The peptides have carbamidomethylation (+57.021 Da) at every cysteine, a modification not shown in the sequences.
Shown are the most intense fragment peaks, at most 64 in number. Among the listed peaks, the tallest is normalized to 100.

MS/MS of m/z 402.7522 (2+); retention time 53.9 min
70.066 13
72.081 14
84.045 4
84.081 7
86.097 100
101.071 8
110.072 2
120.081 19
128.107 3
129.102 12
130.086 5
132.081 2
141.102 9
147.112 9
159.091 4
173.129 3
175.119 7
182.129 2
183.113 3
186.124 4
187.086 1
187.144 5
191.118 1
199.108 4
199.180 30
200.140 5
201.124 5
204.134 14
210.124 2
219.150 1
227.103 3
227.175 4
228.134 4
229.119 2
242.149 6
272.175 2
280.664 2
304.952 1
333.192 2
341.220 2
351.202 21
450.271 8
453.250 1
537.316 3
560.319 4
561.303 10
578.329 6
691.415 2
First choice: LLQVFGK (0.99)
PTMs: none; Molecular formula: C39H65N9O9; Mass error: -0.8 ppm; Explained intensity: 78%; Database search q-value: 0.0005; Residues whose order the peaks leave open: none
Peak assignments:
147.11: y1+
204.13: y2+
351.20: y3+
450.27: y4+
578.33: y5+
691.42: y6+
227.18: b2+
129.10: y1-H2O+
130.09: y1-NH3+
186.12: y2-H2O+
333.19: y3-H2O+
561.30: y5-NH3+
199.18: a2+
200.14: QV-CO internal
228.13: QV internal
242.15: LQ internal
341.22: LQV internal
72.08: V immonium
84.05: Q-NH3 immonium
84.08: K-NH3 immonium
86.10: L/I immonium
101.07: Q immonium
120.08: F immonium

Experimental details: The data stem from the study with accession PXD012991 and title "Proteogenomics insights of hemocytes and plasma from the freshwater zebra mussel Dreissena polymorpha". Organism: Dreissena polymorpha. Peptides were produced with trypsin as the protease. Instrument | Q Exactive.